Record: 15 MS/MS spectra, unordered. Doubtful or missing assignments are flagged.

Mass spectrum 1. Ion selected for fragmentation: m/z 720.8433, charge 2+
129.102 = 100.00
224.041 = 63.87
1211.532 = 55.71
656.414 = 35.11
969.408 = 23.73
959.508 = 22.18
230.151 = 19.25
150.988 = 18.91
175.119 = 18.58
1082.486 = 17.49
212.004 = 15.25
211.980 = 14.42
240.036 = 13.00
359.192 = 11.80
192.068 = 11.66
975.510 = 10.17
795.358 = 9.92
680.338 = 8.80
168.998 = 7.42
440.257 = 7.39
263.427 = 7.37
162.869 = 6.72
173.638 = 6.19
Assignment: TKELC[+71.0371]DEYVNR - 90%
Neutral mass: 1439.672 Da
Assignments:
y9	1211.532
y7	969.408
b2	230.151
y1	175.119
y8	1082.486
b3	359.192
y6	795.358
y5	680.338

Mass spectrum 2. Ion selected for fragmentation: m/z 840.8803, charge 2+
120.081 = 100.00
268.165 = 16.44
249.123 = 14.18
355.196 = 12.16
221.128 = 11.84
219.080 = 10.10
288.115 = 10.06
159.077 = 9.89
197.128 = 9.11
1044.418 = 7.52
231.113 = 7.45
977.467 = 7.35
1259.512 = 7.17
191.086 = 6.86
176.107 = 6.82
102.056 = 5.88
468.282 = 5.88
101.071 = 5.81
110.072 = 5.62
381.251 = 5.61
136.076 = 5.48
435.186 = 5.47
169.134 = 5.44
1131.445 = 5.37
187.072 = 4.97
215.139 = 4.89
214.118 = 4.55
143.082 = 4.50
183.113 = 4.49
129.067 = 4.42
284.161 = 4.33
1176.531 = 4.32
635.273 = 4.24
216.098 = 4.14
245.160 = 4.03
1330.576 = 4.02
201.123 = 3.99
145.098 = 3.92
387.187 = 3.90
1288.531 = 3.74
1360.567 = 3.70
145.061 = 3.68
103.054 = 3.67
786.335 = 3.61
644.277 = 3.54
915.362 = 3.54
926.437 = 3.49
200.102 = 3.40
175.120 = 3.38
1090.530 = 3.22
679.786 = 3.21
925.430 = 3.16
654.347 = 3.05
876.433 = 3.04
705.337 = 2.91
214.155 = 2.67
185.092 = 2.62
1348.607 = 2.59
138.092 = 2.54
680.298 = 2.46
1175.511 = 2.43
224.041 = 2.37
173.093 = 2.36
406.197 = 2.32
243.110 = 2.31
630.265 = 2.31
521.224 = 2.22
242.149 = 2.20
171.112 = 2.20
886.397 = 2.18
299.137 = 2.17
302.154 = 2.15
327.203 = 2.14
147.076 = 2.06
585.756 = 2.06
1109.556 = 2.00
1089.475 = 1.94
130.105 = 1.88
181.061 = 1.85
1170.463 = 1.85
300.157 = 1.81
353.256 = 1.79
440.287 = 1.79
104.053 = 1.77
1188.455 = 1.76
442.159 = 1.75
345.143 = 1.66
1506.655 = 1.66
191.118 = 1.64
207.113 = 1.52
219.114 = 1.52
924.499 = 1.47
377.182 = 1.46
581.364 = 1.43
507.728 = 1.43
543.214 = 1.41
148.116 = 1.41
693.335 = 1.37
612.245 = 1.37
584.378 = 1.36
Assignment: TADGDMITAEQMLER - 90%
Neutral mass: 1679.746 Da
Assignments:
b3	288.115
y8	977.467
immonium E	102.056
immonium Q	101.071
a2	145.098
b13-NH3	1360.567
y1	175.120
y7	876.433
b2	173.093
immonium M	104.053
b5-H2O	442.159
b4	345.143
b14	1506.655

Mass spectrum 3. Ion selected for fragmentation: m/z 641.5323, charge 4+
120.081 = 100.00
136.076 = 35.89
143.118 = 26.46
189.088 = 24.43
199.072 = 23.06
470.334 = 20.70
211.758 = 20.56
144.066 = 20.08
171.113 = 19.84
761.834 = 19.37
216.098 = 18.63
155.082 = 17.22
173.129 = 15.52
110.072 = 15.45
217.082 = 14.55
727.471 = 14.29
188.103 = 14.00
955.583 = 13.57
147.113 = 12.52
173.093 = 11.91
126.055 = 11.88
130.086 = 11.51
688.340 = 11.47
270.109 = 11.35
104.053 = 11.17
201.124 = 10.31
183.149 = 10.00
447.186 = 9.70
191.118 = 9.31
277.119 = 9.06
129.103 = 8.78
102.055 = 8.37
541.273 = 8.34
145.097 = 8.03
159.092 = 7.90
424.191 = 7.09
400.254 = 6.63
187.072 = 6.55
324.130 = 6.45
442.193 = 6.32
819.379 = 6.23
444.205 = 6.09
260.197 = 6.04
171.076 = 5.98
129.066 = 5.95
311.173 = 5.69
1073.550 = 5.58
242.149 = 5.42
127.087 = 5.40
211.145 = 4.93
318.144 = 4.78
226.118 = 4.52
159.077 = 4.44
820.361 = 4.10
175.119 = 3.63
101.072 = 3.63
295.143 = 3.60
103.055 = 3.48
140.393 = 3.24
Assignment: DTATAFFEGTPGYEEQMFGEHAK - 90%
Neutral mass: 2562.100 Da
Assignments:
immonium F	120.081
immonium Y	136.076
a2	189.088
b2-H2O	199.072
y13^2+	761.834
internal PG	155.082
immonium H	110.072
b2	217.082
y1	147.113
internal TA	173.093
y1-NH3	130.086
y6	688.340
b3-H2O	270.109
immonium M	104.053
y2-NH3	201.124
internal PGYE	447.186
internal FE	277.119
y1-H2O	129.103
immonium E	102.055
y5	541.273
internal TA-CO	145.097
internal EG	187.072
internal GEH	324.130
b5-H2O	442.193
y7	819.379
internal PG-CO	127.087
internal PGY	318.144
internal GT	159.077
immonium Q	101.072
internal FF	295.143

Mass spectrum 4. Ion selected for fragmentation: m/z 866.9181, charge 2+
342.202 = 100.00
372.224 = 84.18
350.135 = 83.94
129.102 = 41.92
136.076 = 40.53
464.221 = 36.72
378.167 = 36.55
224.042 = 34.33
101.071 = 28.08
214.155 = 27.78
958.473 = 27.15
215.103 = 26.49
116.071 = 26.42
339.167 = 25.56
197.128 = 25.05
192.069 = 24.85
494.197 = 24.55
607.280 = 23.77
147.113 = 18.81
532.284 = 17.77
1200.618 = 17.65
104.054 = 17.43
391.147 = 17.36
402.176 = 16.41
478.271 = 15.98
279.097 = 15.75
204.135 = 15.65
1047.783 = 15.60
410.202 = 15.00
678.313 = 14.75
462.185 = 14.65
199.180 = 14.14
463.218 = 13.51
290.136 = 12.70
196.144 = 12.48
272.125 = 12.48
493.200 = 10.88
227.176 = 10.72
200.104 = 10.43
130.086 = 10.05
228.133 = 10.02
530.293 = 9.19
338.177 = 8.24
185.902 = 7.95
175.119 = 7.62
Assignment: MMQAALEGLEEGTPAGK - 99%
Neutral mass: 1731.822 Da
Assignments:
y4	372.224
y1-H2O	129.102
immonium Q	101.071
y10	958.473
y1	147.113
y12	1200.618
immonium M	104.054
b3	391.147
y2	204.135
b4	462.185
y1-NH3	130.086
y6	530.293

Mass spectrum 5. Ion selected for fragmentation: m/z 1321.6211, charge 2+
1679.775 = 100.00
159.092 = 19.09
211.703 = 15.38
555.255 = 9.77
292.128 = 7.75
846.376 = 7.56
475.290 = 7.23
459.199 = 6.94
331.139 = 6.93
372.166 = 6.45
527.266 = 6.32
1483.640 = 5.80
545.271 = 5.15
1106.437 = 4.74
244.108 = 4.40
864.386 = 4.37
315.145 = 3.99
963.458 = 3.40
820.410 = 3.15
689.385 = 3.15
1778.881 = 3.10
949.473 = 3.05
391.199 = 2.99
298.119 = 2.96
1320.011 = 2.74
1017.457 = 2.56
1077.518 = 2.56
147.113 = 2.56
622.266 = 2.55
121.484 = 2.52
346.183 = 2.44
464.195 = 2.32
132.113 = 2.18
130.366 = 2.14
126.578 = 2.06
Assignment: ELSGWQYVPVTC[+71.0371]MQEMDVTGGLK - 90%
Neutral mass: 2641.228 Da
Assignments:
y15	1679.775
immonium W	159.092
b5-H2O	555.255
internal QY	292.128
b7-H2O	846.376
y5	475.290
internal SGWQ	459.199
internal SGW	331.139
internal GWQ	372.166
y13	1483.640
internal GW	244.108
b7	864.386
internal WQ	315.145
b8	963.458
y8	820.410
y7	689.385
y16	1778.881
y9	949.473
internal QYV	391.199
y10	1077.518
y1	147.113

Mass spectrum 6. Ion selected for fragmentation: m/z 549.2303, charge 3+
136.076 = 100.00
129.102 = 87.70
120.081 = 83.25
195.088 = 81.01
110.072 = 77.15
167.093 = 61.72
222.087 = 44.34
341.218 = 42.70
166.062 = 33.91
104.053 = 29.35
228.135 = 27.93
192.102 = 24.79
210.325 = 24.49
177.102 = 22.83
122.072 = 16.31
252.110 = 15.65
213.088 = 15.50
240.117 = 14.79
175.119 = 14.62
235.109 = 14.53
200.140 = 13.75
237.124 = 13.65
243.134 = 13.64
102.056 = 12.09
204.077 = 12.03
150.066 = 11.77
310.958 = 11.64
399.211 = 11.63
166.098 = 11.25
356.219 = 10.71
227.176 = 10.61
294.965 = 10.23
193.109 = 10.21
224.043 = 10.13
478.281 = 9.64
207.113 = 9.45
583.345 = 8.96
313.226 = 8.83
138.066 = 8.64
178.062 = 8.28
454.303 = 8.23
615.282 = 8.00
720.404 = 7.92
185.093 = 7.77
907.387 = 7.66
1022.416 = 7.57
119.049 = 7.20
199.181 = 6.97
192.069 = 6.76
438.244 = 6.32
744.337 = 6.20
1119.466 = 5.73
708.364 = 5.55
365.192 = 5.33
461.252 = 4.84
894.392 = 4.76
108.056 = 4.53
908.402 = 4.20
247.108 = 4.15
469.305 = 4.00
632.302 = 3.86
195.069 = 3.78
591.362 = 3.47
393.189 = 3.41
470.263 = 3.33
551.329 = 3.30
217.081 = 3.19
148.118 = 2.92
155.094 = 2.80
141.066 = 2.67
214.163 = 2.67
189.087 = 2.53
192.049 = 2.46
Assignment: YTDFPDYETDHSR - 99%
Neutral mass: 1644.669 Da
Assignments:
immonium Y	136.076
immonium F	120.081
immonium H	110.072
y1	175.119
a2	237.124
immonium E	102.056
y3	399.211
y5	615.282
y7	907.387
y8	1022.416
y6	744.337
y9	1119.466
b2-H2O	247.108

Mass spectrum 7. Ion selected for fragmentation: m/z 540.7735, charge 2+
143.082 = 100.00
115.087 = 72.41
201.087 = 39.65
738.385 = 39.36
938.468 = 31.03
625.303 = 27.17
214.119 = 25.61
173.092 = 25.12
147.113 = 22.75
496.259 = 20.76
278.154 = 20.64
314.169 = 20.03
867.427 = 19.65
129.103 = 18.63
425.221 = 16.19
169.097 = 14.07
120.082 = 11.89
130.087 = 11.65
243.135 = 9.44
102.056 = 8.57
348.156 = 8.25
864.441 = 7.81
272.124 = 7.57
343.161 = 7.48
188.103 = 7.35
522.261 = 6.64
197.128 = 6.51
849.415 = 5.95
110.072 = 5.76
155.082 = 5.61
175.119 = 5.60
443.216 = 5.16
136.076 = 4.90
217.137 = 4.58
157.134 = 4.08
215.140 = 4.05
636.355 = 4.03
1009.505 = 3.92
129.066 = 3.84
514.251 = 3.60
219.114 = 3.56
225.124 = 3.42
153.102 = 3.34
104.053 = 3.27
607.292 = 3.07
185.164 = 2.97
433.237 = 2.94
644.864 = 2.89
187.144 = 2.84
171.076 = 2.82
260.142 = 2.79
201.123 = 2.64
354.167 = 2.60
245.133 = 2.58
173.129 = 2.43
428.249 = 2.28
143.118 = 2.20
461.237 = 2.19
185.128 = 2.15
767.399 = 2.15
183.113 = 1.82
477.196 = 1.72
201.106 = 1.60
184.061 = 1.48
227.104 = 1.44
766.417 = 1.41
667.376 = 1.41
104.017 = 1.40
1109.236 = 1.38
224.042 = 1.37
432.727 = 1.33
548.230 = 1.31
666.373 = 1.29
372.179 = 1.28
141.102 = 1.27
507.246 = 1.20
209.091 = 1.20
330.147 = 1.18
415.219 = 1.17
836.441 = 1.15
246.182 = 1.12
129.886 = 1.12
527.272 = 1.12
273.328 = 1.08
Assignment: AAAEIEAFMK - 99%
Neutral mass: 1079.532 Da
Assignments:
b2	143.082
a2	115.087
internal AE	201.087
y6	738.385
y8	938.468
y5	625.303
b3	214.119
internal AE-CO	173.092
y1	147.113
y4	496.259
y2	278.154
internal AEI	314.169
y7	867.427
y1-H2O	129.103
y3	425.221
immonium F	120.082
y1-NH3	130.087
internal EI	243.135
immonium E	102.056
internal EAF	348.156
internal AAE	272.124
b4	343.161
y7-H2O	849.415
internal AEIE	443.216
internal EI-CO	215.140
y9	1009.505
internal AF	219.114
internal EI-H2O	225.124
immonium M	104.053
y5-H2O	607.292
y2-H2O	260.142
internal EIE-H2O	354.167
internal IEAF	461.237
internal EIE	372.179
internal EAF-H2O	330.147

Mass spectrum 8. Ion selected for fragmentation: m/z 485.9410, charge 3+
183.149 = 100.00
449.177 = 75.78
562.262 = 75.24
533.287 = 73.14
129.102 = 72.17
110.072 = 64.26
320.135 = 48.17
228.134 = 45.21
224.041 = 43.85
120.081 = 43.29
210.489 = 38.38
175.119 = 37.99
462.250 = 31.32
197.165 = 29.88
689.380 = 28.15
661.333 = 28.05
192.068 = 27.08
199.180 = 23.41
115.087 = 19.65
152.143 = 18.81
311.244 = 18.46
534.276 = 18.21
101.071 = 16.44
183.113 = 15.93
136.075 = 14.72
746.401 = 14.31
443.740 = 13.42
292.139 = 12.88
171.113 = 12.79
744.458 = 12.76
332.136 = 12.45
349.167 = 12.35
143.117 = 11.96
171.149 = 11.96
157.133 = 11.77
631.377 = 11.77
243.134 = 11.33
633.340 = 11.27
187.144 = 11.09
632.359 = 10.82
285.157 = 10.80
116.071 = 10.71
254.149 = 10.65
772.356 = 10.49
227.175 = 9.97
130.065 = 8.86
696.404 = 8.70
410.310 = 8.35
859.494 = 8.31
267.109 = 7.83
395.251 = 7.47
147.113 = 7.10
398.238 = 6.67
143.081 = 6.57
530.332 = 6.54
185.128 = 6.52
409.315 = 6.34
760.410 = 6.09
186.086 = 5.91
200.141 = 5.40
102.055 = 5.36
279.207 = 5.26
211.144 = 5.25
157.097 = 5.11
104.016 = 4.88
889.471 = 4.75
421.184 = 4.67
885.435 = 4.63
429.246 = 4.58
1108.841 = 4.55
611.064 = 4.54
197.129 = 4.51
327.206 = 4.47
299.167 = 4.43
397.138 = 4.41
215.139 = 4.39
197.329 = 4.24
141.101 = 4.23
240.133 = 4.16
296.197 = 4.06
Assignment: VGQIGLGAAGVAIC[+71.0371]R - 90%
Neutral mass: 1454.801 Da
Assignments:
y4	533.287
a2	129.102
internal GLG	228.134
y1	175.119
y3	462.250
y6	689.380
immonium Q	101.071
y2-NH3	332.136
y2	349.167
y5	632.359
b3	285.157
b8	696.404
b4	398.238
y7	760.410
b2	157.097

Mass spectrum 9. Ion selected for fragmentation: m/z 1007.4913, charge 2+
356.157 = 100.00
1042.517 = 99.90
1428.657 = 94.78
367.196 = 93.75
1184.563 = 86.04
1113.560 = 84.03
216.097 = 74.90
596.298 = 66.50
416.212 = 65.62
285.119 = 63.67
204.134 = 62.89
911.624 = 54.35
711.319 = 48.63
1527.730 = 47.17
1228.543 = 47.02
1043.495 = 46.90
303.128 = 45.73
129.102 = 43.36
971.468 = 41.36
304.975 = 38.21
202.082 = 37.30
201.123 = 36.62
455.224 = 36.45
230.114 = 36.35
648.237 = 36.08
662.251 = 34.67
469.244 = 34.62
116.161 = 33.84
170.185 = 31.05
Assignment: ISNTAVDEAAAFIDQTYGK - 99%
Neutral mass: 2012.968 Da
Assignments:
y9	1042.517
y13	1428.657
y3	367.196
y10	1113.560
internal NT	216.097
y5	596.298
b4	416.212
internal SNT-H2O	285.119
y2	204.134
y6	711.319
y14	1527.730
b11	1043.495
internal SNT	303.128
y1-H2O	129.102
y8	971.468
internal SN	202.082
b2	201.123
internal QT	230.114
b5-H2O	469.244

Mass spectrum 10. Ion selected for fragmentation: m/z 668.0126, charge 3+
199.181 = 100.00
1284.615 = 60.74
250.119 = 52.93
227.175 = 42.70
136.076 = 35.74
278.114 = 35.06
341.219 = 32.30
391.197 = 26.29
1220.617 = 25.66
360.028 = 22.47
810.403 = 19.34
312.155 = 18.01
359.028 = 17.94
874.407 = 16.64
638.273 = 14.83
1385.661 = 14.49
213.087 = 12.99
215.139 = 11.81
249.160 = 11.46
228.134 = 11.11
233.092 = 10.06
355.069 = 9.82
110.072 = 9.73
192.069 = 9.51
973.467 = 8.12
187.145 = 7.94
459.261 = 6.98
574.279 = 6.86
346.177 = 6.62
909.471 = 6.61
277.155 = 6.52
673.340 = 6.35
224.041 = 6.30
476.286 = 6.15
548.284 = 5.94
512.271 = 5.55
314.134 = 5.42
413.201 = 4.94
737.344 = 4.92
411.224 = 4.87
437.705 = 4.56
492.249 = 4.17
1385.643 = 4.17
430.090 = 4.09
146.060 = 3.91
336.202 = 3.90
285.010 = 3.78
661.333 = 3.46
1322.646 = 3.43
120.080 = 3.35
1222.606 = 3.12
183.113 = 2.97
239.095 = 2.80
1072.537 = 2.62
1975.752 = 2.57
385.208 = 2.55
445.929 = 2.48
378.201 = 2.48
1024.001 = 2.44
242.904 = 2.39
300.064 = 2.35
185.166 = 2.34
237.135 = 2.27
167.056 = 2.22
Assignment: LLNYITPDVVHVMM[Oxidation]QGR - 55%; alternatively LLNYITPDVVHVM[Oxidation]MQGR - 40%
The site of the modification is ambiguous.
Neutral mass: 2001.016 Da
Assignments (top candidate):
a2	199.181
y11	1284.615
internal NY-CO	250.119
b2	227.175
immonium Y	136.076
internal NY	278.114
b3	341.219
internal LNY	391.197
y11-CH4SO	1220.617
y7-CH4SO	810.403
internal PDV	312.155
y7	874.407
y5	638.273
y12	1385.661
internal PD	213.087
internal IT	215.139
internal YI-CO	249.160
internal LN	228.134
immonium H	110.072
y8	973.467
internal IT-CO	187.145
y5-CH4SO	574.279
y8-CH4SO	909.471
internal YI	277.155
y6-CH4SO	673.340
internal PDVVH	548.284
internal TPD	314.134
internal TPDV	413.201
y6	737.344
internal PDVV	411.224
y7^2+	437.705
internal VVH	336.202
y9	1072.537
internal YIT	378.201
internal VH	237.135

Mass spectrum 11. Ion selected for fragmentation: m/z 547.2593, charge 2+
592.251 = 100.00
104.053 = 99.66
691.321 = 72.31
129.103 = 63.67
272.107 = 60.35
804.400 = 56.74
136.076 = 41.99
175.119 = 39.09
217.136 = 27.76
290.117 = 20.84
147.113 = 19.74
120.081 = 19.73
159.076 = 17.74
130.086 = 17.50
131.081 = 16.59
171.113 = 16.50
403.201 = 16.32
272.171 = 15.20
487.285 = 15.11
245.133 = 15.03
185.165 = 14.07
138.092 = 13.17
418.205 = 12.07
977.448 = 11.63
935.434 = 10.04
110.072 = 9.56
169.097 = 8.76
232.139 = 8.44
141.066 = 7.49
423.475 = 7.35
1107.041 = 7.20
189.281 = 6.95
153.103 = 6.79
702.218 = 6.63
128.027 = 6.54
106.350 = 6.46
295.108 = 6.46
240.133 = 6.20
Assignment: GTMLVC[+71.0371]QDR - 90%
Neutral mass: 1092.504 Da
Assignments:
y4	592.251
immonium M	104.053
y5	691.321
b3-H2O	272.107
y6	804.400
y1	175.119
internal ML-CO	217.136
b3	290.117
b2	159.076
a2	131.081
b4	403.201
internal ML	245.133
y3	418.205
b2-H2O	141.066

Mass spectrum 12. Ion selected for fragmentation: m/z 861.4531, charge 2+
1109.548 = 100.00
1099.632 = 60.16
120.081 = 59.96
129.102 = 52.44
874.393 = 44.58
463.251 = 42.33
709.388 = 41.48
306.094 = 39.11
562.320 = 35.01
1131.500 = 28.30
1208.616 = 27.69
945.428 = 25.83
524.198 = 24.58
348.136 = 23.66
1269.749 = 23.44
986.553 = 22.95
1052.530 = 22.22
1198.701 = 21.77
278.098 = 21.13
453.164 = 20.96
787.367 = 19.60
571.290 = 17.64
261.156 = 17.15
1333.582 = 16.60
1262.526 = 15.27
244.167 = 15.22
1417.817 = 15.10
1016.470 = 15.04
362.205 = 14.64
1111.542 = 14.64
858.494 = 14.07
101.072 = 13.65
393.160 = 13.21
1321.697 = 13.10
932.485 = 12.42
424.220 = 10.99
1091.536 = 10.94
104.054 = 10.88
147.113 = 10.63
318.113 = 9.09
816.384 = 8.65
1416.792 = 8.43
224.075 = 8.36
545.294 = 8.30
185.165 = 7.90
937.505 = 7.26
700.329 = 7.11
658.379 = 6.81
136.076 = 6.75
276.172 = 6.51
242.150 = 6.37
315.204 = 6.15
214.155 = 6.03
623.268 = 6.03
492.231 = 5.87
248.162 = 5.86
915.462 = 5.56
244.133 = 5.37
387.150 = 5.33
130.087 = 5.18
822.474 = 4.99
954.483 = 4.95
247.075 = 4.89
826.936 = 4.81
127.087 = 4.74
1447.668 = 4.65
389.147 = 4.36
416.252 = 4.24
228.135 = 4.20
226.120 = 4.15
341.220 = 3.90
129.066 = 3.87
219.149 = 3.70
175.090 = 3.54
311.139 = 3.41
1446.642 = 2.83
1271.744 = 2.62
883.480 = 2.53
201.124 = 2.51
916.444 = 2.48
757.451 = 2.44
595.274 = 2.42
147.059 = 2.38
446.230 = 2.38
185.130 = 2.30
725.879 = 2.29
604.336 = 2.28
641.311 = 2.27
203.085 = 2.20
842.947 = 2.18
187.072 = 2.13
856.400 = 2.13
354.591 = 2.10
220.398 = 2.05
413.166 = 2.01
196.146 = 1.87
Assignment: MC[+71.0371]FAVLQTVIETAPK - 90%
Neutral mass: 1720.892 Da
Assignments:
y10	1099.632
immonium F	120.081
y1-H2O	129.102
b2	306.094
b4	524.198
y12	1269.749
y9	986.553
y11	1198.701
a2	278.098
b3	453.164
y2	244.167
y8	858.494
immonium Q	101.072
internal C[+71.0371]FA	393.160
immonium M	104.054
y1	147.113
y13	1416.792
y5	545.294
y6	658.379
y3	315.204
b5	623.268
internal C[+71.0371]FAV	492.231
y1-NH3	130.087
y4	416.252
internal VLQ	341.220
y7	757.451
a5	595.274

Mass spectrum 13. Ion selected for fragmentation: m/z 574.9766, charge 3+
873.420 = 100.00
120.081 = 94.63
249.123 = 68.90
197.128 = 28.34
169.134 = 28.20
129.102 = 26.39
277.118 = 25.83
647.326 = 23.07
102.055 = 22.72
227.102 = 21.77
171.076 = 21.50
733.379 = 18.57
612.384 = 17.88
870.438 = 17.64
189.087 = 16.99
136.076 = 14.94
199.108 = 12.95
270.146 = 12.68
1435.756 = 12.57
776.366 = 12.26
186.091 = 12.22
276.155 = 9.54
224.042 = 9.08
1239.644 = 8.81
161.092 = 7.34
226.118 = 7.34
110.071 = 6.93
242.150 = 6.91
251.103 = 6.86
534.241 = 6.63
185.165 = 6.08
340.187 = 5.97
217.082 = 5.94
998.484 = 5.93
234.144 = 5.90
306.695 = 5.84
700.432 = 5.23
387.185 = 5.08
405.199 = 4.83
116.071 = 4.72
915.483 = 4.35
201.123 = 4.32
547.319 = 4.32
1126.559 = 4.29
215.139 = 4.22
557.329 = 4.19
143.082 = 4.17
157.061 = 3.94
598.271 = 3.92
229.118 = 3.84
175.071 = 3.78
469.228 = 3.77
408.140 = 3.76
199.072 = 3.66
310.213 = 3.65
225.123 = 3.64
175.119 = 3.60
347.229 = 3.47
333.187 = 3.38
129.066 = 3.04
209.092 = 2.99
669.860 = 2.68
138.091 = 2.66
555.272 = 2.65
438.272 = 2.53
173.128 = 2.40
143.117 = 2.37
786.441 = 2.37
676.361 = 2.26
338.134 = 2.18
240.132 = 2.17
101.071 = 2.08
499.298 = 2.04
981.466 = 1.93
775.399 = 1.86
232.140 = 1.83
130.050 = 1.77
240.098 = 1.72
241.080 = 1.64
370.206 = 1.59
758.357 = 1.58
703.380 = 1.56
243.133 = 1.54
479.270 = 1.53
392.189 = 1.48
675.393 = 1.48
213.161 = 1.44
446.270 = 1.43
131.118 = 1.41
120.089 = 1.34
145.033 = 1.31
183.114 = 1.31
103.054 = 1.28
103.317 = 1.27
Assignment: STVPVLQQHGETITGR - 99%
Neutral mass: 1721.908 Da
Assignments:
immonium E	102.055
b2-H2O	171.076
y7	733.379
y8	870.438
b2	189.087
b3-H2O	270.146
y13	1435.756
y11	1239.644
a2	161.092
immonium H	110.071
y9	998.484
y5	547.319
y10	1126.559
y1	175.119
y3	333.187
y12^2+	669.860
y10-NH3^2+	555.272
y6	676.361
immonium Q	101.071
y9-NH3	981.466
y2	232.140
y4	446.270

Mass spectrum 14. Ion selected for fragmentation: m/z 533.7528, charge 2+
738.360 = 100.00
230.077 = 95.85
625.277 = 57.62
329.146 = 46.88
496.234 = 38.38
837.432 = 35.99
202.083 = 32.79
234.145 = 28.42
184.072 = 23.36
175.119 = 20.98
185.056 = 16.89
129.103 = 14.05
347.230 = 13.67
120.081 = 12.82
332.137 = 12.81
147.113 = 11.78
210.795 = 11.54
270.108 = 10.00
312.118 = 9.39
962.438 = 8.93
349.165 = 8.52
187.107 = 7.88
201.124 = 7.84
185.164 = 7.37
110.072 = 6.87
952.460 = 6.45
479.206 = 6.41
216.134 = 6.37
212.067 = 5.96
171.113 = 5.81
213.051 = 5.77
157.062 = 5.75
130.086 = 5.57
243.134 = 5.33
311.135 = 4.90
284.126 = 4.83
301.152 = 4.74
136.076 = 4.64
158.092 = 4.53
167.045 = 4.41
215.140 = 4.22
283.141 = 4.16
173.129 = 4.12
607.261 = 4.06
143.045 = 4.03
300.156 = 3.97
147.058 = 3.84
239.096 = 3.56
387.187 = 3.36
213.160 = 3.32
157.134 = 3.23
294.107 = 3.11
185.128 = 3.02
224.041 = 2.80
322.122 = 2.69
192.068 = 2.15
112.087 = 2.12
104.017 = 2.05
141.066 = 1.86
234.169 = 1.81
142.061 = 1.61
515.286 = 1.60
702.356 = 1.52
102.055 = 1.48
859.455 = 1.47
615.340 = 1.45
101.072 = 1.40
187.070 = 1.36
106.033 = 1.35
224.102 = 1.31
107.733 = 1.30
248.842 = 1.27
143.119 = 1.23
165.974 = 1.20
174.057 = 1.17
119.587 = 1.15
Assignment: NDVLEFC[+71.0371]R - 90%
Neutral mass: 1065.491 Da
Assignments:
y5	738.360
b2	230.077
y4	625.277
b3	329.146
y3	496.234
y6	837.432
a2	202.083
y1	175.119
immonium F	120.081
y2-NH3	332.137
b3-NH3	312.118
y2	349.165
internal VL-CO	185.164
y7	952.460
y3-NH3	479.206
b2-H2O	212.067
b2-NH3	213.051
internal LE	243.134
b3-H2O	311.135
a3	301.152
y1-NH3	158.092
internal LE-CO	215.140
y4-H2O	607.261
internal VL	213.160
internal FC[+71.0371]	322.122
immonium R-NH3	112.087
immonium E	102.055

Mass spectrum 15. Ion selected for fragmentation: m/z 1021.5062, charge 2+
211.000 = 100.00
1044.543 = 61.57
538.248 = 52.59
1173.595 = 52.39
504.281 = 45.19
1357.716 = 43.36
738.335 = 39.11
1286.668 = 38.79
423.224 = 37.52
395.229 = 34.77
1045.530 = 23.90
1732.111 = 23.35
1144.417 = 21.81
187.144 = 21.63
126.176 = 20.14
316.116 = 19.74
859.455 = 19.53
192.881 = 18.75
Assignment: EPTLDEALEGQQQVTVER - 90%
Neutral mass: 2040.998 Da
Assignments:
y9	1044.543
b5-H2O	538.248
y10	1173.595
y4	504.281
y12	1357.716
b7-H2O	738.335
y11	1286.668
b4-H2O	423.224
internal DEA	316.116
y7	859.455

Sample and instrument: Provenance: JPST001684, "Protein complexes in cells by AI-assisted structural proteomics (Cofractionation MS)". Taxon: Bacillus subtilis subsp. subtilis str. 168. Enzyme: trypsin. The peptides were measured on Q Exactive.